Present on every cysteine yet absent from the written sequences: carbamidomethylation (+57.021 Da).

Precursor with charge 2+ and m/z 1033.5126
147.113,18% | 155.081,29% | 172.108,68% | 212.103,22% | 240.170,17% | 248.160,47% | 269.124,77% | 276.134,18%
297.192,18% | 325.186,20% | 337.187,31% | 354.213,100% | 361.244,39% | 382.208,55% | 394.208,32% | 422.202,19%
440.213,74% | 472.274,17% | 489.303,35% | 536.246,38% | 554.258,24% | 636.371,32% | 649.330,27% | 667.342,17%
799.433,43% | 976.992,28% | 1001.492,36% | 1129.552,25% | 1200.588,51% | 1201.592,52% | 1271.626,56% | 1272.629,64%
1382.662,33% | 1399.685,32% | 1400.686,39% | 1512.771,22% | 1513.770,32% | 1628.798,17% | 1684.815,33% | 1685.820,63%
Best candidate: GGPGLGDIQAAQSDYFQLTK
Probability correct: 99%
PTMs: none
Calculated mass: 2065.0116 Da
Explained intensity: 85%
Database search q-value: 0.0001
Protein match: Ketoisovalerate oxidoreductase subunit VorB (VOR) (2-oxoisovalerate oxidoreductase beta chain) (2-oxoisovalerate ferredoxinreductase subunit beta) (COPRO5265_0785, B5Y8N5)
Protein positions: 108-127
Organism: Coprothermobacter proteolyticus
Observed mass: 2065.011 Da
Residues whose order the peaks leave open: G1-P3, G6-D7, S13-D14
Fragment ions:
147.113 y1
248.160 y2
361.244 y3
489.303 y4
636.371 y5
799.433 y6
1001.492 y8
1129.552 y9
1200.588 y10
1271.626 y11
1399.685 y12
1512.771 y13
1684.815 y15
212.103 b3
269.124 b4
382.208 b5
554.258 b7
667.342 b8
472.274 y4-NH3
1382.662 y12-NH3
536.246 b7-H2O
649.330 b8-H2O
354.213 a5
155.081 int(GP)
276.134 int(FQ)
325.186 int(GPGL)
440.213 int(PGLGD)
1201.592 y10 iso1
1272.629 y11 iso1
1400.686 y12 iso1
1513.770 y13 iso1
1685.820 y15 iso1

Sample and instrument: Sample details: organism: SEM1b microbial consortium (Ruminiclostridium thermocellum, Coprothermobacter proteolyticus, Methanothermobacter thermautotrophicus and others); material: cells from culture; medium: spruce cellulose medium; time: 13 h. Digestion was done with trypsin. Instrument and fragmentation method: Q Exactive, HCD.